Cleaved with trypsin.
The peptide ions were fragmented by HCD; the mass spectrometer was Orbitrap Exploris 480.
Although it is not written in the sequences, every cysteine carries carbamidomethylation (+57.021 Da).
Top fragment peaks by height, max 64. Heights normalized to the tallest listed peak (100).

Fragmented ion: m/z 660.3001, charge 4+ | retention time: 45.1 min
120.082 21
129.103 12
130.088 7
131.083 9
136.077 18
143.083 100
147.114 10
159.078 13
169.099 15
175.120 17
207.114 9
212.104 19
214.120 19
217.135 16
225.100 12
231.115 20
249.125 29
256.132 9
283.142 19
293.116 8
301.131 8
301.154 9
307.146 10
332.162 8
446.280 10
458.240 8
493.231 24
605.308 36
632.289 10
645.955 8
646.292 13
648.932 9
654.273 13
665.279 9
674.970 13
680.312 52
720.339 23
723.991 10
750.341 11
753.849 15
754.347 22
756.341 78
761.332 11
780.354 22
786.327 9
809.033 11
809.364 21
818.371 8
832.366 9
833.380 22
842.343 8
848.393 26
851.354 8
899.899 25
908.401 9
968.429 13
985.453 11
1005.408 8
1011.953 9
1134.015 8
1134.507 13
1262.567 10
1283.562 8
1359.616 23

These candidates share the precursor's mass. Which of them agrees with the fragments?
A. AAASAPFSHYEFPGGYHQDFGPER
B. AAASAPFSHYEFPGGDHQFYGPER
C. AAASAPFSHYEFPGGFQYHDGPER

Answer: A (AAASAPFSHYEFPGGYHQDFGPER).

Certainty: near certain, 99%
Fragment assignments: 143.083: b2 | 756.341: y19^3 | 680.312: y12^2 | 605.308: y5 | 848.393: y7 | 899.899: y15^2 | 493.231: y8^2 | 720.339: y6 | 1359.616: y12 | 754.347: y13^2 iso1 | 809.364: y14-H2O^2 | 120.082: immonium F | 214.120: b3 | 212.104: int. PGG | 283.142: b4-H2O | 136.077: immonium Y | 175.120: y1 | 169.099: int. AP | 753.849: y13^2 | 159.078: int. AS | 674.970: y17^3 | 968.429: y16^2 | 646.292: y16^3 iso1 | 225.100: int. SH | 985.453: y8 | 761.332: int. PFSHYE | 809.033: y21^3 | 632.289: int. PFSHY | 1262.567: y11 | 723.991: y18^3 | 131.083: int. AS-CO | 301.154: b4 | 256.132: int. SAP | 1011.953: y17^2 | 458.240: y4 | 818.371: y14^2 | 301.131: int. HY | 293.116: int. YE | 1134.015: y19^2 | 332.162: int. PFS | 645.955: y16^3